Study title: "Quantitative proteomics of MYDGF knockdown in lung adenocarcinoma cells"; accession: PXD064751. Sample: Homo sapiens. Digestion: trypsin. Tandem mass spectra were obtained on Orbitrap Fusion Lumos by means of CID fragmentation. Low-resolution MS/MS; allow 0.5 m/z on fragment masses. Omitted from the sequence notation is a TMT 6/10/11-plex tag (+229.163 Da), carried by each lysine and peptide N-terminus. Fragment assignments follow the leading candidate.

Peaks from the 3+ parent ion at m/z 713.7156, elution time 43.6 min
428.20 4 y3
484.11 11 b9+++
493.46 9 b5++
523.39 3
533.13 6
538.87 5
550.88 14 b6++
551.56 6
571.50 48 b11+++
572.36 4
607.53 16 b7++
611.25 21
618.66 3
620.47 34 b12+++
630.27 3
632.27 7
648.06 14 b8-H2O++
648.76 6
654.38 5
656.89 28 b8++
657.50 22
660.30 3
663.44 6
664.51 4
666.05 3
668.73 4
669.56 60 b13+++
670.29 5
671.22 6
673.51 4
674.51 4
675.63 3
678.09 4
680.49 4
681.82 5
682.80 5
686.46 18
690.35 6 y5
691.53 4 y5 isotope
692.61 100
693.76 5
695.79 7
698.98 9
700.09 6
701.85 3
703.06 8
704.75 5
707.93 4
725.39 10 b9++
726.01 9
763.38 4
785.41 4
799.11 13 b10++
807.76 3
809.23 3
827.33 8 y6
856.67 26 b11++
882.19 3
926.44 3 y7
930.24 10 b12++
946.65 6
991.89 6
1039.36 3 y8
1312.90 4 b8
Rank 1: KLGIDDLVHFDFM[+15.9949]D (0.99)
Mods: oxidation on M13
Matched intensity: 48%
Backbone bonds with an ion: 9 of 13
Organism: Homo sapiens
Neutral mass: 2138.125 Da
Termini: one end was not made by the enzyme
Residues whose order the peaks leave open: K1-D5